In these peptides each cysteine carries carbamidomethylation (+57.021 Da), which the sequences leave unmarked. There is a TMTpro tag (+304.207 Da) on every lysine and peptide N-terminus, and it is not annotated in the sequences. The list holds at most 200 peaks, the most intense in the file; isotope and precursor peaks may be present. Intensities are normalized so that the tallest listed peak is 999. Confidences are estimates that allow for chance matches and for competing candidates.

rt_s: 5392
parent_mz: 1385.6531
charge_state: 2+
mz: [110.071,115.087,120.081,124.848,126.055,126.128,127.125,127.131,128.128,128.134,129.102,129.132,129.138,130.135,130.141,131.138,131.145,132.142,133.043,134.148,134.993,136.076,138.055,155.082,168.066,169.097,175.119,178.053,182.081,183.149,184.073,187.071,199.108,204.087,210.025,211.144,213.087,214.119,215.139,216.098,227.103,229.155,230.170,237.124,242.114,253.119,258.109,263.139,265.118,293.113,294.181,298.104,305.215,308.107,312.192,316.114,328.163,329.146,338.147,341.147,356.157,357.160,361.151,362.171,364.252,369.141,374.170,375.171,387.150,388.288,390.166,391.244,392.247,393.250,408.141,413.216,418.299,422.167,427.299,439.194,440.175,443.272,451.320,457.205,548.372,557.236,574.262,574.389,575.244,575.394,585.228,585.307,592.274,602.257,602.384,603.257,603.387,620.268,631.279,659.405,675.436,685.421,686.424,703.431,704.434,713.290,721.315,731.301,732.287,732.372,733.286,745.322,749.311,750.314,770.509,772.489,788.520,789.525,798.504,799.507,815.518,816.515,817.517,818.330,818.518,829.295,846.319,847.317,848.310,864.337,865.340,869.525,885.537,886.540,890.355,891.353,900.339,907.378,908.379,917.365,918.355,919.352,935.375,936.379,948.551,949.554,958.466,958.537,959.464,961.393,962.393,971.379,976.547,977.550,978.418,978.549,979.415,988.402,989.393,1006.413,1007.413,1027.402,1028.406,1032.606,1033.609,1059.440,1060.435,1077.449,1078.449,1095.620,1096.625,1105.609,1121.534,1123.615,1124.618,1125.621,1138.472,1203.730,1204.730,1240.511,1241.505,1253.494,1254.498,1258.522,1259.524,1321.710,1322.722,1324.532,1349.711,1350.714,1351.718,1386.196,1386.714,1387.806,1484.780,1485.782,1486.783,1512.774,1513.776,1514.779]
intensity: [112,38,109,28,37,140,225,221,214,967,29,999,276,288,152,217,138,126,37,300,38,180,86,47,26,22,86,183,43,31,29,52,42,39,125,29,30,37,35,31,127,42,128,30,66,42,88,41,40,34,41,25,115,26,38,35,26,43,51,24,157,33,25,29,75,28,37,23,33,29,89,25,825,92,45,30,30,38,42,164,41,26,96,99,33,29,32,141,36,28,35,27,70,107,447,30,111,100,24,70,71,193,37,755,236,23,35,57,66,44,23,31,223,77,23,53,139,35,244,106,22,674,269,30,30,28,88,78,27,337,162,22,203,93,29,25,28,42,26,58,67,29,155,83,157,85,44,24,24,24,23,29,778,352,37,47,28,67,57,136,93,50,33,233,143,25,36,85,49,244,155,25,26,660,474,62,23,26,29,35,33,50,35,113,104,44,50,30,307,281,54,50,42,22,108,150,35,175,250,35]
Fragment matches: 120.081: imm. F | 126.128: tag reporter | 127.125: tag reporter | 127.131: tag reporter | 128.128: tag reporter | 128.134: tag reporter | 129.132: tag reporter | 129.138: tag reporter | 130.135: tag reporter | 130.141: tag reporter | 131.138: tag reporter | 131.145: tag reporter | 132.142: tag reporter | 133.043: imm. C(cam) | 134.148: tag reporter | 136.076: imm. Y | 155.082: int PG | 182.081: y1 | 183.149: int PL-CO | 187.071: int DA | 199.108: int PE-CO | 211.144: int PL | 214.119: int AAA | 215.139: int LT | 216.098: int NT | 227.103: int PE | 237.124: int TY-CO | 242.114: int PGS | 253.119: y2 | 258.109: int DAA | 265.118: int TY | 293.113: int EY | 294.181: int PLT-H2O | 298.104: int EDA-H2O | 305.215: intact tag | 308.107: int CF | 312.192: int PLT | 316.114: int EDA | 329.146: int DAAA | 356.157: int PGSN | 357.160: int TIC-H2O | 364.252: a1 | 374.170: int FPE | 375.171: int TIC | 387.150: int EDAA | 390.166: int PEY | 392.247: b1 | 393.250: b1 isotope | 408.141: int YED | 457.205: int PGSNT | 574.389: a3 | 575.394: a3 isotope | 585.307: int PLTIC | 602.384: b3 | 603.387: b3 isotope | 620.268: int PGSNTY | 675.436: a4 | 685.421: b4-H2O | 686.424: b4-H2O isotope | 703.431: b4 | 704.434: b4 isotope | 732.372: int PLTICF | 788.520: a5 | 789.525: a5 isotope | 798.504: b5-H2O | 799.507: b5-H2O isotope | 816.515: b5 | 817.517: b5 isotope | 818.518: b5 2nd isotope | 948.551: a6 | 949.554: a6 isotope | 958.537: b6-H2O | 976.547: b6 | 977.550: b6 isotope | 978.549: b6 2nd isotope | 1095.620: a7 | 1096.625: a7 isotope | 1105.609: b7-H2O | 1123.615: b7 | 1124.618: b7 isotope | 1125.621: b7 2nd isotope | 1240.511: y12-H2O | 1241.505: y12-H2O isotope | 1258.522: y12 | 1259.524: y12 isotope | 1321.710: a9 | 1322.722: a9 isotope | 1349.711: b9 | 1350.714: b9 isotope | 1351.718: b9 2nd isotope | 1484.780: a10 | 1485.782: a10 isotope | 1486.783: a10 2nd isotope | 1512.774: b10 | 1513.776: b10 isotope | 1514.779: b10 2nd isotope
Candidates, best first:
* SPLTICFPEYPGSNTYEDAAAY, strong, 90%
Formula: C119[13C]7H181N25[15N]2O41S | Theoretical neutral mass: 2769.2805 Da | Bond coverage: 10 of 21 | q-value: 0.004 | Protein's organism: Mus musculus | Neutral mass: 2769.292 Da | Termini: one end was not made by the enzyme | Order not fixed by the main ion series: P2-L3, P8-E9, P11-A20

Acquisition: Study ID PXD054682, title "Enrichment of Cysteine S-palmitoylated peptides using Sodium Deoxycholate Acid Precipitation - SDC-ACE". The study's record names Acyrthosiphon pisum and Mus musculus. Sample details: material: tissue membrane protein fraction (pooled TMT mix of six tissues); tmt channels: kidney, heart, brain, liver, brown adipose tissue, white adipose tissue (2 replicates each), tissue mixture; extract: SDC-ACE enriched de-palmitoylated peptides; method: TMTpro labelling, high pH RP fractionation, Orbitrap Exploris 480, HCD; fraction: high pH fraction 05. Proteins were cut into peptides with trypsin. MS/MS fragmentation: HCD.